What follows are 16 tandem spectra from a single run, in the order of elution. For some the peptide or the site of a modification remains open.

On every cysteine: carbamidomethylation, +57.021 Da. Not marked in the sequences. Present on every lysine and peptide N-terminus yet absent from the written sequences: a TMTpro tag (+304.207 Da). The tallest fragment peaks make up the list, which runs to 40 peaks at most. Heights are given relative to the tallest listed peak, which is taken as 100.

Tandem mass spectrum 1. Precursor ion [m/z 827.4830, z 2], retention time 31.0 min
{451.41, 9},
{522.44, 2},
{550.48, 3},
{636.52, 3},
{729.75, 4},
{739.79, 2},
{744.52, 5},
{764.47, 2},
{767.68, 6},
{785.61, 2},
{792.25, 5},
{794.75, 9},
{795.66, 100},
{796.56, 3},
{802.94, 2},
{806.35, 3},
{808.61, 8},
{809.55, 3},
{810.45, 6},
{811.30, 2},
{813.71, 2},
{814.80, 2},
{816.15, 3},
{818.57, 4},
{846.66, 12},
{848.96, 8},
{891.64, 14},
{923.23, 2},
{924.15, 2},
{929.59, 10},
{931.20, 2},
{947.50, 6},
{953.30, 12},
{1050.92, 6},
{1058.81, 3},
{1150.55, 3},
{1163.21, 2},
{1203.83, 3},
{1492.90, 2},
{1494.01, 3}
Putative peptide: M[Oxidation]EQVPAQVK
Reliability: high
Elemental formula: C60[13C]14H126N14[15N]4O21S | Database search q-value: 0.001
Peak labels:
451.41	y1
550.48	y2
846.66	y5
808.61	b4
1203.83	b8
818.57	precursor-H2O 2+
809.55	b4 isotope

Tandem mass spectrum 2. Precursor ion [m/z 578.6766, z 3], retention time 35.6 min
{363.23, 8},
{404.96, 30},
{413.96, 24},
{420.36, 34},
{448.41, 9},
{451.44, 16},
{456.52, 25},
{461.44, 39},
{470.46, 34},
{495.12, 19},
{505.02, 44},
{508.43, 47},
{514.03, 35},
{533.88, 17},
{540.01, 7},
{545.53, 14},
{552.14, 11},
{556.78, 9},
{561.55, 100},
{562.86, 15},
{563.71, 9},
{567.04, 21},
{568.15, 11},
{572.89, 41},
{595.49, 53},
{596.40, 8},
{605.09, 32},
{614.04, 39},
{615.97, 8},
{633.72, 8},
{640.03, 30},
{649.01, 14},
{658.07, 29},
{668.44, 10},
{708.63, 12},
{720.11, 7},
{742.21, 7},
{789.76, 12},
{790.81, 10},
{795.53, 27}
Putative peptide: DPAHTISISGK
Reliability: very high
Elemental formula: C64[13C]14H130N16[15N]4O23 | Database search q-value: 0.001
Peak labels:
451.44	y1
508.43	y2
595.49	y3
708.63	y4
795.53	y5
658.07	y10 2+
420.36	b1
363.23	b4 2+
413.96	b5 2+
470.46	b6 2+
514.03	b7 2+
614.04	b9 2+
404.96	b5-H2O 2+
461.44	b6-H2O 2+
561.55	b8-H2O 2+
605.09	b9-H2O 2+
572.89	precursor-H2O 3+
596.40	y3 isotope

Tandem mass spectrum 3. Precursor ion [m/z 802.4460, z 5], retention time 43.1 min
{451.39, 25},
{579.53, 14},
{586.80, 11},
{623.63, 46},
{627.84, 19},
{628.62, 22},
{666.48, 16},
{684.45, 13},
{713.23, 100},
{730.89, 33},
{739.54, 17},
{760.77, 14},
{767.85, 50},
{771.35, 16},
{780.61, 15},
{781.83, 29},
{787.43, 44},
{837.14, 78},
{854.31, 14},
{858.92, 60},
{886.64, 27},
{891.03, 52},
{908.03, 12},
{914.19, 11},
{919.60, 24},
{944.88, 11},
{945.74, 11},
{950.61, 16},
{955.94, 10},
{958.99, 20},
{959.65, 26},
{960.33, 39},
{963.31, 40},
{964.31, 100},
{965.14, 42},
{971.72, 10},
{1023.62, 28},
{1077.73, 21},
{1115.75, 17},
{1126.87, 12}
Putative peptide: AAMKEDAKPSKDNEDAFYNSQK
Reliability: high
Elemental formula: C145[13C]35H288N34[15N]10O54S | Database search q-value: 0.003
Peak labels:
451.39	y1
579.53	y2
666.48	y3
780.61	y4
1077.73	y13 2+
627.84	b6 2+
971.72	b10 2+

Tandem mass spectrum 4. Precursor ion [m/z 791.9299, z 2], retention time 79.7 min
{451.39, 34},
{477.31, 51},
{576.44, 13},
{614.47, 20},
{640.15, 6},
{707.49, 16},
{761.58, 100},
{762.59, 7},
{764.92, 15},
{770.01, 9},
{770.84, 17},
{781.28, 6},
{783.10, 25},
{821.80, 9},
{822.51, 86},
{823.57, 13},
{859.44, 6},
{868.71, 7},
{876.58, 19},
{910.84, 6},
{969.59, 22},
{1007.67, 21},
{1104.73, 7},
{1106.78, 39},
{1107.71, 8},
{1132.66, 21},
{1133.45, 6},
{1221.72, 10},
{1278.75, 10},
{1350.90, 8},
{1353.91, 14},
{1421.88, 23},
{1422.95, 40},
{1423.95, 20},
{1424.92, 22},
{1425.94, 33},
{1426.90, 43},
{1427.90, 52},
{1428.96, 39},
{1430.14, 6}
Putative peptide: GDVMDFYK
Reliability: very high
Elemental formula: C60[13C]14H113N11[15N]4O20S | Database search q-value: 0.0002
Peak labels:
451.39	y1
614.47	y2
761.58	y3
876.58	y4
1007.67	y5
1106.78	y6
1221.72	y7
477.31	b2
576.44	b3
707.49	b4
822.51	b5
969.59	b6
1132.66	b7
859.44	y4-NH3
1104.73	a7
783.10	precursor-H2O 2+
762.59	y3 isotope
823.57	b5 isotope
1107.71	y6 isotope

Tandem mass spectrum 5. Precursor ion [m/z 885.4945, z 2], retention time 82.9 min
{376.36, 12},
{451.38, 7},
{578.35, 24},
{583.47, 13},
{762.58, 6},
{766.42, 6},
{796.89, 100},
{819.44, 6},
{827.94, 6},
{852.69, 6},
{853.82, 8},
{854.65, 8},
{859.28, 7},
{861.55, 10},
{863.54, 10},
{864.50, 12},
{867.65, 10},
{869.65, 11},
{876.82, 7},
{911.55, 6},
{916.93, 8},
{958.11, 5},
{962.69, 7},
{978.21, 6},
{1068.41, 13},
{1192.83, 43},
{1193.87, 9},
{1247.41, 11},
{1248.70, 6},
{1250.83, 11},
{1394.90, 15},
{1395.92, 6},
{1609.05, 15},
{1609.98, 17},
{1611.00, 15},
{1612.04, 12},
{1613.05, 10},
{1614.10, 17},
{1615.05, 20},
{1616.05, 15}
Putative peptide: ASDTSLTQGIVAFR
Reliability: low
Peak labels:
1192.83	y11
1394.90	y13
376.36	b1
578.35	b3
766.42	b5
861.55	b6-H2O
962.69	b7-H2O
1250.83	a10
876.82	precursor-H2O 2+
1193.87	y11 isotope
1395.92	y13 isotope

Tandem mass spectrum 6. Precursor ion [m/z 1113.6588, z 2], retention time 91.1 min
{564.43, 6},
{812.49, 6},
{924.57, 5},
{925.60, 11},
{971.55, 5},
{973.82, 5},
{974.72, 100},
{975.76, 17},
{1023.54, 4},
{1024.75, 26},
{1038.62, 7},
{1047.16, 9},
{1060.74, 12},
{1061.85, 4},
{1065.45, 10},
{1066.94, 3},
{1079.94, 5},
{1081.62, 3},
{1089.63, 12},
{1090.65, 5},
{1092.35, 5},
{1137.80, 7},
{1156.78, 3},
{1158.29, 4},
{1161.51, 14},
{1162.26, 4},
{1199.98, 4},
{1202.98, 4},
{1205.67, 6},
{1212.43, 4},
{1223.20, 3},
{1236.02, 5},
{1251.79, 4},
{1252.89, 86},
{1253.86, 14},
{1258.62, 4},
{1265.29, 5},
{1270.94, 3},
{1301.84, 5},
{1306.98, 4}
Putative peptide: HEQILVLDPPTDLK
Reliability: high
Elemental formula: C89[13C]14H170N20[15N]4O29 | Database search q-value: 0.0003
Peak labels:
564.43	y2
974.72	y6
1089.63	y7
1301.84	y9
812.49	b4
925.60	b5
1024.75	b6
1137.80	b7
1252.89	b8
975.76	y6 isotope
1090.65	y7 isotope
1253.86	b8 isotope

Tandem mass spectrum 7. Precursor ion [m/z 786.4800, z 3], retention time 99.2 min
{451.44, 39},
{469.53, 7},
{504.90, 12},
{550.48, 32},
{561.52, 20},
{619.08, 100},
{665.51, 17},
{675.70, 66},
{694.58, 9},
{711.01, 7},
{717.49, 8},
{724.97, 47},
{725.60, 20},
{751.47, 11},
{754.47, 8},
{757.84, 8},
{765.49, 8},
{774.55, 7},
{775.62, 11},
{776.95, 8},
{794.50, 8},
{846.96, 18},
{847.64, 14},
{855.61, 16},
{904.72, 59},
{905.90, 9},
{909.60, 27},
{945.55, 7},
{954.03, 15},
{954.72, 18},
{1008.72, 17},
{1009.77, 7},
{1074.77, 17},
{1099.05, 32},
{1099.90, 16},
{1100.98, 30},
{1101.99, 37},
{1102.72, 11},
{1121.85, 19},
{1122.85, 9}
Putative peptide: KSLALDIVDEDVK
Reliability: very high
Elemental formula: C87[13C]21H184N18[15N]6O32 | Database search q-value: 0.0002
Peak labels:
451.44	y1
550.48	y2
665.51	y3
794.50	y4
909.60	y5
711.01	y10 2+
469.53	b3 2+
1121.85	b5
724.97	b8 2+
846.96	b10 2+
904.72	b11 2+
954.03	b12 2+
504.90	y6 2+ or b4 2+
561.52	y7 2+ or b5 2+
619.08	y8 2+ or b6 2+
675.70	b7 2+ or y9 2+
1008.72	b4 or y6
1122.85	b5 isotope

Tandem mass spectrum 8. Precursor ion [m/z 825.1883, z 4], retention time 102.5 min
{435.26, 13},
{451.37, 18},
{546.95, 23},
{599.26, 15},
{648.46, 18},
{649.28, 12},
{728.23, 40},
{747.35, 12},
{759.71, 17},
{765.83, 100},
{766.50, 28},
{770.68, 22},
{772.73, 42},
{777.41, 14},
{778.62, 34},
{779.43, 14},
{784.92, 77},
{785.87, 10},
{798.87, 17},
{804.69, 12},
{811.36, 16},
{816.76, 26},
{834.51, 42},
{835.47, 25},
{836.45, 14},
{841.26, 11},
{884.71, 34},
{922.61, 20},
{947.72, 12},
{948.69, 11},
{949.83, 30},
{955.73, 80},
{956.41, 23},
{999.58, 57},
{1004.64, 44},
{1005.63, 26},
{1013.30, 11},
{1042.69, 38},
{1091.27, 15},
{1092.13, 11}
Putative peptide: SHSTEPGLVLTLGQGDVGQLGLGENVMER
Reliability: high
Elemental formula: C134[13C]7H234N38[15N]2O48S | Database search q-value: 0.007
Peak labels:
435.26	y3
648.46	y5
777.41	y6
834.51	y7
947.72	y8
1004.64	y9
770.68	b12 2+
1091.27	b19 2+
835.47	y7 isotope
1005.63	y9 isotope

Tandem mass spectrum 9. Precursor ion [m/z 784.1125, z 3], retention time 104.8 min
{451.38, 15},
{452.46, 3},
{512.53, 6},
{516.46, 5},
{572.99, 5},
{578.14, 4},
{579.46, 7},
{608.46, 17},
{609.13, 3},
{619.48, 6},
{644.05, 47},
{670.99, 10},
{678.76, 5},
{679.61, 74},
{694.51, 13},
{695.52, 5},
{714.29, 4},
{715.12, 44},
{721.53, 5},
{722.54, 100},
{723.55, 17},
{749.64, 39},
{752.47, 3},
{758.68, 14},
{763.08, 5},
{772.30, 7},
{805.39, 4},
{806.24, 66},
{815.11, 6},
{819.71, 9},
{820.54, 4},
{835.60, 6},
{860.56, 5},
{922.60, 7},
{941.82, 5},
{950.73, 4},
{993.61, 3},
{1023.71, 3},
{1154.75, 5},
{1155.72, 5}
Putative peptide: GGTVPADLEAAAASLPSSK
Reliability: high
Elemental formula: C90[13C]14H174N22[15N]4O34 | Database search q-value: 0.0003
Peak labels:
451.38	y1
722.54	y4
835.60	y5
922.60	y6
993.61	y7
619.48	b4
572.99	b9 2+
644.05	b11 2+
679.61	b12 2+
715.12	b13 2+
758.68	b14 2+
815.11	b15 2+
950.73	b18 2+
749.64	b14-H2O 2+
806.24	b15-H2O 2+
608.46	b10 2+ or y3-NH3
452.46	y1 isotope
723.55	y4 isotope

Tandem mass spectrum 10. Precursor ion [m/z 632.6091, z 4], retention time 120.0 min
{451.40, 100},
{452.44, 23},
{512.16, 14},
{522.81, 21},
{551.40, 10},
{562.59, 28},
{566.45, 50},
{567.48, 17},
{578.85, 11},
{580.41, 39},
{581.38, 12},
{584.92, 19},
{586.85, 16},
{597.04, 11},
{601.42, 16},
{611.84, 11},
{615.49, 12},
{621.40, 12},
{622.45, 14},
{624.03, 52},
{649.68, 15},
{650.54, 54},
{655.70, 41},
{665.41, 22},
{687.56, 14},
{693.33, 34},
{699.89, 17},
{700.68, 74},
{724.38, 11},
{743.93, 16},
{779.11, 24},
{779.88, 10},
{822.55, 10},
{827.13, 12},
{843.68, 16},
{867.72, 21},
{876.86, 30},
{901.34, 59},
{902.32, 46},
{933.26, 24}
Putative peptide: RLENLLQQVSAEDFEK
Reliability: very high
Elemental formula: C99[13C]14H185N25[15N]4O35 | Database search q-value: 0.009
Peak labels:
451.40	y1
580.41	y2
650.54	b8 2+
699.89	b9 2+
779.11	b11 2+
843.68	b12 2+
901.34	b13 2+
452.44	y1 isotope
581.38	y2 isotope

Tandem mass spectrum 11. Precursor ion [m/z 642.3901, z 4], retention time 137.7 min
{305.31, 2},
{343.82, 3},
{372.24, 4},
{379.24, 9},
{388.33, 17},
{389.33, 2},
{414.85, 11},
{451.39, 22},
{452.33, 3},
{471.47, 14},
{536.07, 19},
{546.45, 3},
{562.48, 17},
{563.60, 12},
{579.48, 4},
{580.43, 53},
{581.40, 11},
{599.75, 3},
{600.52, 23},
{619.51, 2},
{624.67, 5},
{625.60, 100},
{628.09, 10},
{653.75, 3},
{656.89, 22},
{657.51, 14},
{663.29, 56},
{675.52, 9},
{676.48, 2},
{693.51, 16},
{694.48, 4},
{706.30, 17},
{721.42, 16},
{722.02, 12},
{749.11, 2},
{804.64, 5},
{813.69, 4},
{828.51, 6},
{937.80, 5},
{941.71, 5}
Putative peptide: VNPAAALEELEKIEK
Reliability: very high
Elemental formula: C97[13C]21H199N21[15N]6O34 | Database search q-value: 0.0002
Peak labels:
451.39	y1
580.43	y2
693.51	y3
749.11	y7 2+
813.69	y8 2+
379.24	b5 2+
828.51	b6
414.85	b6 2+
941.71	b7
471.47	b7 2+
536.07	b8 2+
600.52	b9 2+
656.89	b10 2+
721.42	b11 2+
937.80	b12 2+
562.48	y2-H2O
675.52	y3-H2O
804.64	y8-H2O 2+
628.09	y5 2+ or y11 3+
452.33	y1 isotope
581.40	y2 isotope
694.48	y3 isotope

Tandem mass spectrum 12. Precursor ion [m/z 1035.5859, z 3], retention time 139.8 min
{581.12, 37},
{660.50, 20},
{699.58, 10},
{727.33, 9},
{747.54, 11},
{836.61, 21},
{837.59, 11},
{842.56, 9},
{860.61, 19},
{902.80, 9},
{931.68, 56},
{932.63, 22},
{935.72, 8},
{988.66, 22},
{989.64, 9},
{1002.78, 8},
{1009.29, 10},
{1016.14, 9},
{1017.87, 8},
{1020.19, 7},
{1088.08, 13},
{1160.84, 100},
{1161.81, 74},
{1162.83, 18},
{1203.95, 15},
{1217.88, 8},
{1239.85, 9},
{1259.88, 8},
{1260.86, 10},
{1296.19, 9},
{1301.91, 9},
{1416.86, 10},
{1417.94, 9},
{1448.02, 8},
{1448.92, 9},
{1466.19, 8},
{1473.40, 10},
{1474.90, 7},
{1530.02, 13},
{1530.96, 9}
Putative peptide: ELISLAGPTDDIQSTVPQVHALNILR
Reliability: very high
Elemental formula: C131[13C]7H231N35[15N]2O43 | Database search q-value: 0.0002
Peak labels:
699.58	y6
836.61	y7
935.72	y8
1160.84	y10
581.12	y10 2+
1259.88	y11
1448.02	y13
902.80	y16 2+
1088.08	y20 2+
660.50	b3
747.54	b4
860.61	b5
931.68	b6
988.66	b7
1301.91	b10
1416.86	b11
1530.02	b12
1203.95	b20 2+
1296.19	b22 2+
1466.19	b25 2+
842.56	b5-H2O
837.59	y7 isotope
932.63	b6 isotope
989.64	b7 isotope
1161.81	y10 isotope
1417.94	b11 isotope
1448.92	y13 isotope
1530.96	b12 isotope

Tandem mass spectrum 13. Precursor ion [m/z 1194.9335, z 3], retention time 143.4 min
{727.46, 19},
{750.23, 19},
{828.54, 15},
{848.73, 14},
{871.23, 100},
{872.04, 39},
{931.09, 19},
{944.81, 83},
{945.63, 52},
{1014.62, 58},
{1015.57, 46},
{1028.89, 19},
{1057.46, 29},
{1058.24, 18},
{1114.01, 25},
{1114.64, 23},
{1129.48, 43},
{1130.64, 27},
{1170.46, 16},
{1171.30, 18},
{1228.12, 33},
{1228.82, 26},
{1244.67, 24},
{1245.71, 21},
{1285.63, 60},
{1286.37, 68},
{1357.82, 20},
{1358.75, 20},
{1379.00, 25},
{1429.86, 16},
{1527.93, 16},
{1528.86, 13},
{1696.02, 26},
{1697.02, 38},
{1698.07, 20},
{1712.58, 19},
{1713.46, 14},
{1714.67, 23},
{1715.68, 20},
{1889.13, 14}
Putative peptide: QFRPPMGGYCIEFPAGLIDDGETPEAAALR
Reliability: high
Elemental formula: C153[13C]7H245N39[15N]2O48S2 | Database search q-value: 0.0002
Peak labels:
727.46	y7
828.54	y8
1014.62	y10
1129.48	y11
1244.67	y12
1357.82	y13
1527.93	y15
1696.02	y17
848.73	y17 2+
750.23	b10 2+
871.23	b12 2+
944.81	b13 2+
1028.89	b15 2+
1057.46	b16 2+
1170.46	b18 2+
1285.63	b20 2+
1114.01	b17 2+ or y21-H2O 2+
1015.57	y10 isotope
1130.64	y11 isotope
1245.71	y12 isotope
1358.75	y13 isotope
1528.86	y15 isotope

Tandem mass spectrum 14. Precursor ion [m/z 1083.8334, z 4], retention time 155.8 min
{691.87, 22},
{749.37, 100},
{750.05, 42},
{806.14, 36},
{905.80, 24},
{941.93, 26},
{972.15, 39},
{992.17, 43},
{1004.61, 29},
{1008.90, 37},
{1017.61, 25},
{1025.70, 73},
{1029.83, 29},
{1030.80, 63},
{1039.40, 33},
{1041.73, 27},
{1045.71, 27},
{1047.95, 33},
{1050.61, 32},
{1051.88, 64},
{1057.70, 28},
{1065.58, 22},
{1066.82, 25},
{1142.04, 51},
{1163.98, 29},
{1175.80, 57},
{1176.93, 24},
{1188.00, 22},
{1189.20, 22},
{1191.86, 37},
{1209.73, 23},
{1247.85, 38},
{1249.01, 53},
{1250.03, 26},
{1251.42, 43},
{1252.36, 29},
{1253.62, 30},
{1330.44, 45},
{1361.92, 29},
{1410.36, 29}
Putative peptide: LPELQGVETELCYNVNWTAEALPSAEETKK
Reliability: high
Elemental formula: C174[13C]21H310N40[15N]6O61S | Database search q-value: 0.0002
Peak labels:
806.14	y9 2+
992.17	y13 2+
1142.04	y15 2+
1191.86	y16 2+
1249.01	y17 2+
1330.44	y18 2+
1410.36	y19 2+
1041.73	b7
1025.70	b15 2+
1175.80	b17 2+
1361.92	b21 2+

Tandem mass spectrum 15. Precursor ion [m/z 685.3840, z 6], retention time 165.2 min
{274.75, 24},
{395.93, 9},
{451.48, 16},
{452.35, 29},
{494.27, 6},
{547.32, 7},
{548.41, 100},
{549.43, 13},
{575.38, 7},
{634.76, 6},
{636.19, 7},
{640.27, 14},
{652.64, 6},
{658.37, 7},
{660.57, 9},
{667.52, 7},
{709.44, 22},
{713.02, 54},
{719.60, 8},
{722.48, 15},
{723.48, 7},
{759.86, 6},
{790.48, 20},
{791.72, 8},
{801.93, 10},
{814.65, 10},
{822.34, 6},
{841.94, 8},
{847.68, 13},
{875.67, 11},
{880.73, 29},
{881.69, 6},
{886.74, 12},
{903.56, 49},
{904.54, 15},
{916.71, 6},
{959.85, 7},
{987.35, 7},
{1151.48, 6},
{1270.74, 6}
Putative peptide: GGEELLPPESTPIPANLSQNLEAAAATQVAVSVPK
Reliability: low
Peak labels:
451.48	y1
548.41	y2
652.64	y10 2+
790.48	b5
395.93	b5 2+
903.56	b6
452.35	b6 2+
274.75	y2 2+ or b3 2+
549.43	y2 isotope

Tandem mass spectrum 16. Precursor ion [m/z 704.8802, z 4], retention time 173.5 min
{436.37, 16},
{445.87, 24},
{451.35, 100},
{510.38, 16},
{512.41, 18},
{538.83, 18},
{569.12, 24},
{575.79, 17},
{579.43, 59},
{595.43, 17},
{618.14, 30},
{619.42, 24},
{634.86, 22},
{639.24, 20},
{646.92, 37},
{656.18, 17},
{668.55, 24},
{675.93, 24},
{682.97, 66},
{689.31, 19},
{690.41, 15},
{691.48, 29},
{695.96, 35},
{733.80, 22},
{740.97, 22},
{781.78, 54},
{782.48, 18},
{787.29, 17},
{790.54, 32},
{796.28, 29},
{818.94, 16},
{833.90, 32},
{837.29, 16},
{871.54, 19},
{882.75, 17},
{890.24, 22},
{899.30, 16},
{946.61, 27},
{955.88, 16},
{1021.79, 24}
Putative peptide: AAQSLDEMSQTITDLLSEQK
Reliability: very high
Elemental formula: C107[13C]14H204N26[15N]4O43S | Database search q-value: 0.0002
Peak labels:
451.35	y1
579.43	y2
569.12	y7 2+
833.90	y12 2+
733.80	b11 2+
691.48	y3-NH3
619.42	y8 2+ or b9 2+
790.54	y11 2+ or b12 2+
1021.79	y6 or y15 2+

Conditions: The sample is from Homo sapiens. Human cancer cells treated with alkynylated stereoprobes; labelled proteins enriched and analysed by multiplexed chemoproteomic LC-MS/MS on Orbitrap Fusion/Eclipse. Conditions of this sample: strain: Ramos; material: cells. The peptides come from proteins digested with trypsin. Method used for fragmentation: CID. Fragment masses are of low resolution, good to about 0.5 m/z.